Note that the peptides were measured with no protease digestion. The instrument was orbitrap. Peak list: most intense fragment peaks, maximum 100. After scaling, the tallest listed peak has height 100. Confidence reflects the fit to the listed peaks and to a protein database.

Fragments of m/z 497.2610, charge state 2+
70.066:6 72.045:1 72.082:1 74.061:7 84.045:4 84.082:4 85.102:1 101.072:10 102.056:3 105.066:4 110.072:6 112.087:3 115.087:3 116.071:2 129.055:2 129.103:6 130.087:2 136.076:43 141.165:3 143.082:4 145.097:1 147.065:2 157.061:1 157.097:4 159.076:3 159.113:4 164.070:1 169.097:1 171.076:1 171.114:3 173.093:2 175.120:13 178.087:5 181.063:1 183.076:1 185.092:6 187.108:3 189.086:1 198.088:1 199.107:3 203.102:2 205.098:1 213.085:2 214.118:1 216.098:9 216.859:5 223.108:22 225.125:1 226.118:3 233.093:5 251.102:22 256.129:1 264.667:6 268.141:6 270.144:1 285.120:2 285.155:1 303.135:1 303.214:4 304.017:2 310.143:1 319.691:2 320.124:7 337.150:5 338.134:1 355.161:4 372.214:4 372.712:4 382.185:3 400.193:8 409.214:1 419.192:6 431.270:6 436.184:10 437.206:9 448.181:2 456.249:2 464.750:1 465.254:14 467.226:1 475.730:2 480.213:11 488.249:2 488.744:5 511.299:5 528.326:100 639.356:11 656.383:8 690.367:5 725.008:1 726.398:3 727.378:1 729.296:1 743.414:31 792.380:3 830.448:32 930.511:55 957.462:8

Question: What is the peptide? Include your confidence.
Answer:
1. YSSQPGAKR | 99%

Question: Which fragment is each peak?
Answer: {"y1": 175.120, "y2": 303.214, "y4": 431.270, "y5": 528.326, "y5(2+)": 264.667, "y6": 656.383, "y7": 743.414, "y7(2+)": 372.214, "y8": 830.448, "b2": 251.102, "b3": 338.134, "y5-NH3": 511.299, "y6-NH3": 639.356, "b2-H2O": 233.093, "b3-H2O": 320.124, "b4-H2O": 448.181, "a2": 223.108, "a3": 310.143, "precursor-H2O(2+)": 488.249, "precursor-NH3(2+)": 488.744, "int. SQ-H2O": 198.088, "int. SQ": 216.098, "int. QP": 226.118, "immonium P": 70.066, "immonium Q-NH3": 84.045, "immonium K-NH3": 84.082, "immonium Q": 101.072, "immonium R-NH3": 112.087, "immonium Y": 136.076}

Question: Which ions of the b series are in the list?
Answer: b2 and b3.

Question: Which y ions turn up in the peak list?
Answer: y1, y2, y4, y5, y6, y7 and y8.

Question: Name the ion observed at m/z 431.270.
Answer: m/z: 431.270 | Ion: y4 | Description: the last 4 residues (GAKR), charge 1+

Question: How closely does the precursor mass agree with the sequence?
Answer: The calculated m/z comes out at 497.2592, for an error of +3.5 ppm.